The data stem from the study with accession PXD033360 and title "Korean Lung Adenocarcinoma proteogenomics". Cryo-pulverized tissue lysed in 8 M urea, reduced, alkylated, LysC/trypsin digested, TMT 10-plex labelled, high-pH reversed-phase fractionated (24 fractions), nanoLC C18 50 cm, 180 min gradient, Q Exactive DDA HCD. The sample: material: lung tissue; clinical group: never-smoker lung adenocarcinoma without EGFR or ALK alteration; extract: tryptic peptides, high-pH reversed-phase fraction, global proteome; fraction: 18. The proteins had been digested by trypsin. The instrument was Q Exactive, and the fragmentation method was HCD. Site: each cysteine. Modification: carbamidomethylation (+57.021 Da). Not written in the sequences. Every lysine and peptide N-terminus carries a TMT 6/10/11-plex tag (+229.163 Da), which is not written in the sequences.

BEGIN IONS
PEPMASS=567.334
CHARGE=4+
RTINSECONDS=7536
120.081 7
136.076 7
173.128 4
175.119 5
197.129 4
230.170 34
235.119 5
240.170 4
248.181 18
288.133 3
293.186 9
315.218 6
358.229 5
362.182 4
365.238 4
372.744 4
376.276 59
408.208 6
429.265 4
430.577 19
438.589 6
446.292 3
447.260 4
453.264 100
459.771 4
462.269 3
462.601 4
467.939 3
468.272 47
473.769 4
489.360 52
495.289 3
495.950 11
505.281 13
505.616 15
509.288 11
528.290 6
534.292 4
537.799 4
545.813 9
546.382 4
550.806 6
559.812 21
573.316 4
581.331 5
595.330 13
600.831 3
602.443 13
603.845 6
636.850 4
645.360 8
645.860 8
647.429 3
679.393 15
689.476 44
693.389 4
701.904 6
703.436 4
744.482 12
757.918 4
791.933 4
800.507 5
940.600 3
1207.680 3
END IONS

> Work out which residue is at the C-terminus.
K, lysine.

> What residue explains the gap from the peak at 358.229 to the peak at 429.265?
The observed gap, 71.036, agrees with the residue mass of alanine (A), 71.037.

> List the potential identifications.
1. QARPTYATAM(ox)LQSLLK | probable, 90%

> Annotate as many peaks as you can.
[(136.076, "Y immonium"), (230.170, "tag ion"), (293.186, "b3(2+)"), (358.229, "b1"), (376.276, "y1"), (429.265, "b2"), (473.769, "b6(2+)"), (489.360, "y2"), (509.288, "b7(2+)"), (550.806, "b8-H2O(2+)"), (559.812, "b8(2+)"), (595.330, "b9(2+)"), (602.443, "y3"), (689.476, "y4"), (800.507, "y5-NH3")]